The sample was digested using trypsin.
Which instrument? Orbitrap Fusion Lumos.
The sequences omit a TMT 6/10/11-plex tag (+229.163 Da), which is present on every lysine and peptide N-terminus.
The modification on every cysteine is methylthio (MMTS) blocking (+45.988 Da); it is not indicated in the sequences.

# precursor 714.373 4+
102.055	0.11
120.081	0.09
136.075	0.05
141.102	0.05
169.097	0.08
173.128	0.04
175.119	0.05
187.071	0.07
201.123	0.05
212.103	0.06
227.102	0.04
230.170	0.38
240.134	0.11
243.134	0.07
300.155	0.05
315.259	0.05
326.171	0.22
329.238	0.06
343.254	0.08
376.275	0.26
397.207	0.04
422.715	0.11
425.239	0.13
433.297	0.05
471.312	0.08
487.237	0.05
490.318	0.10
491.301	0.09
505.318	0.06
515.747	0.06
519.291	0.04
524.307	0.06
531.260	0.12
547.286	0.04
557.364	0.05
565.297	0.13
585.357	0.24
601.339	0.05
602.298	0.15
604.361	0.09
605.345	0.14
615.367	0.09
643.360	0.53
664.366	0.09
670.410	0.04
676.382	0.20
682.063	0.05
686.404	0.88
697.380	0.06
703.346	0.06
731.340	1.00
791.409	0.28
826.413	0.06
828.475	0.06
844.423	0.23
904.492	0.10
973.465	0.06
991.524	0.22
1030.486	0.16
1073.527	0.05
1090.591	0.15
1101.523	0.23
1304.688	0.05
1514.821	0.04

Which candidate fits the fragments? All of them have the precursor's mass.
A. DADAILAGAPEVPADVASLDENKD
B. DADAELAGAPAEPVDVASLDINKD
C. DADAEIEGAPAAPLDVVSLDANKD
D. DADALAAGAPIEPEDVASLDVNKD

Option C: DADAEIEGAPAAPLDVVSLDANKD. Looking at matched b and y ions, we get 6 for A, 7 for B, 16 for C and 6 for D.

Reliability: firm
Labelled peaks: 102.055 [immonium E] | 230.170 [whole tag] | 240.134 [internal APA] | 300.155 [internal IEG] | 326.171 [internal PLD] | 397.207 [internal APLD] | 425.239 [internal PLDV] | 491.301 [y2] | 524.307 [internal PLDVV] | 531.260 [b3] | 565.297 [internal PAAPLD] | 602.298 [b4] | 605.345 [y3] | 676.382 [y4] | 703.346 [a5] | 731.340 [b5] | 791.409 [y5] | 826.413 [b6-H2O] | 844.423 [b6] | 904.492 [y6] | 973.465 [b7] | 991.524 [y7] | 1030.486 [b8] | 1073.527 [a9] | 1090.591 [y8] | 1101.523 [b9] | 1304.688 [y10] | 1514.821 [y12]